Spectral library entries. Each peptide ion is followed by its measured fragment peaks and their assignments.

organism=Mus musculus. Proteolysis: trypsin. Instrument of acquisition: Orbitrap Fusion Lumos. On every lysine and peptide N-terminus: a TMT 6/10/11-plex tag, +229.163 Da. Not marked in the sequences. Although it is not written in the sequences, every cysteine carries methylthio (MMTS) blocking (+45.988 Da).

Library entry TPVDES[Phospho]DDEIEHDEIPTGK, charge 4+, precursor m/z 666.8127
- 102.055 (83) <imm. E>
- 110.071 (206) <imm. H>
- 171.112 (139) <int(PT-CO)>
- 175.119 (78)
- 178.324 (294)
- 199.107 (93) <int(PT)>
- 200.641 (201)
- 230.170 (337) <intact tag>
- 245.076 (77) <int(DE)>
- 247.196 (164)
- 253.093 (76) <int(HD)>
- 267.108 (81) <int(EH)>
- 303.223 (59) <a1+>
- 307.197 (69) <y4-H2O++>
- 316.202 (669) <y4++>
- 331.218 (546) <b1+>
- 364.125 (59) <int(EHD-H2O)>
- 376.275 (224) <y1+>
- 382.135 (190) <int(EHD)>
- 433.297 (701) <y2+>
- 488.784 (63)
- 495.219 (72) <int(IEHD)>
- 499.344 (80) <a3+>
- 511.178 (94) <int(EHDE)>
- 516.333 (85) <y3-H2O+>
- 527.338 (376) <b3+>
- 534.344 (820) <y3+>
- 535.745 (85)
- 544.328 (596)
- 594.327 (61)
- 602.006 (211)
- 608.010 (88)
- 608.324 (332)
- 613.387 (328) <y4-H2O+>
- 617.329 (287)
- 624.261 (129)
- 631.397 (999) <y4+>
- 634.322 (237)
- 634.346 (218)
- 634.665 (129)
- 637.843 (74)
- 642.366 (509) <b4+>
- 644.849 (94)
- 657.863 (185)
- 730.382 (67)
- 753.305 (74)
- 771.408 (78) <b5+>
- 789.859 (145) <b12-H3PO4++>
- 847.372 (248) <b13-H3PO4++>
- 868.333 (76)
- 896.863 (108)
- 897.896 (124)
- 902.890 (121)
- 911.894 (635) <b14-H3PO4++>
- 954.438 (99)
- 955.453 (91) <b7-H3PO4+>
- 960.882 (210) <b14++>
- 968.436 (194) <b15-H3PO4++>
- 1052.378 (71)
- 1070.482 (108) <b8-H3PO4+>
- 1175.591 (66)
- 1199.526 (136) <b9-H3PO4+>
- 1312.608 (93) <b10-H3PO4+>
- 1441.651 (186) <b11-H3PO4+>
How sure: 0.99

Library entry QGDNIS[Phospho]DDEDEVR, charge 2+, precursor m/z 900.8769
- 158.092 (24) <y1-NH3+>
- 175.119 (113) <y1+>
- 176.159 (13)
- 178.324 (55)
- 230.170 (135) <intact tag>
- 245.076 (15) <int(DE)>
- 247.196 (15)
- 257.160 (22) <y2-NH3+>
- 272.171 (18)
- 274.187 (142) <y2+>
- 322.069 (14)
- 330.234 (44) <a1+>
- 358.228 (78) <b1+>
- 376.275 (22)
- 385.219 (18) <y3-H2O+>
- 403.229 (150) <y3+>
- 415.250 (29) <b2+>
- 465.272 (25)
- 485.132 (14)
- 490.318 (11)
- 518.256 (40) <y4+>
- 528.743 (29)
- 530.276 (183) <b3+>
- 593.264 (13)
- 629.288 (30) <y5-H2O+>
- 642.265 (16)
- 644.319 (75) <b4+>
- 647.299 (131) <y5+>
- 650.777 (38)
- 729.408 (34) <a5+>
- 757.403 (34) <b5+>
- 762.325 (117) <y6+>
- 816.392 (11)
- 826.424 (22) <b6-H3PO4+>
- 842.884 (92)
- 851.888 (999) <p-H3PO4++>
- 860.894 (156)
- 877.352 (21) <y7+>
- 882.455 (16)
- 941.450 (59) <b7-H3PO4+>
- 946.373 (32) <y8-H3PO4+>
- 959.461 (23)
- 1056.478 (79) <b8-H3PO4+>
- 1059.457 (30) <y9-H3PO4+>
- 1074.488 (15)
- 1101.582 (22)
- 1156.474 (23)
- 1173.499 (131) <y10-H3PO4+>
- 1185.520 (20) <b9-H3PO4+>
- 1283.518 (14)
- 1288.526 (13) <y11-H3PO4+>
- 1300.546 (87) <b10-H3PO4+>
- 1318.557 (15)
- 1345.547 (61) <y12-H3PO4+>
- 1363.556 (13)
- 1429.588 (63) <b11-H3PO4+>
- 1447.596 (12)
- 1456.579 (12)
- 1473.606 (16)
- 1527.621 (22)
- 1530.631 (13)
- 1544.641 (34)
- 1545.642 (84)
- 1547.655 (51)
How sure: 0.99